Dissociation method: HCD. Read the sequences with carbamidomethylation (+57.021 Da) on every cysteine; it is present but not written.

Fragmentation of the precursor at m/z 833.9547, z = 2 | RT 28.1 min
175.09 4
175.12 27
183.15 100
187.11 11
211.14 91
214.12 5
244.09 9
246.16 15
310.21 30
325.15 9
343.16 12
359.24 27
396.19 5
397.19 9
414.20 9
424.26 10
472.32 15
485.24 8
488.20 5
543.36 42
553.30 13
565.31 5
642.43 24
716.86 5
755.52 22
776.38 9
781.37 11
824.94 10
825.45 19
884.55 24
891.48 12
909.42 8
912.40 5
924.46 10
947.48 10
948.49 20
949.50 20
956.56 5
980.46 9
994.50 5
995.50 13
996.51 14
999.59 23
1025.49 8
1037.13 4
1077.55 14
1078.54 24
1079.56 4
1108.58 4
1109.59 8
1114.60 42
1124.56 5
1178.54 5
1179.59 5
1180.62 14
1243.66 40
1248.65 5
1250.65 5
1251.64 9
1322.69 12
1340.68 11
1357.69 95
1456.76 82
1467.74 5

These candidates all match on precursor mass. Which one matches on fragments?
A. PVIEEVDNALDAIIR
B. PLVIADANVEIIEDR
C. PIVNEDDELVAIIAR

PIVNEDDELVAIIAR, candidate C.

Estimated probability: 99%
Peak assignments:
- 175.12: y1
- 183.15: a2
- 211.14: b2
- 214.12: int(VN)
- 244.09: int(NE)
- 246.16: y2
- 310.21: b3
- 325.15: int(VNE-H2O)
- 343.16: int(VNE)
- 359.24: y3
- 424.26: b4
- 472.32: y4
- 543.36: y5
- 553.30: b5
- 642.43: y6
- 755.52: y7
- 824.94: p-H2O(2+)
- 825.45: p-NH3(2+)
- 884.55: y8
- 912.40: b8
- 999.59: y9
- 1025.49: b9
- 1114.60: y10
- 1124.56: b10
- 1243.66: y11
- 1340.68: y12-NH3
- 1357.69: y12
- 1456.76: y13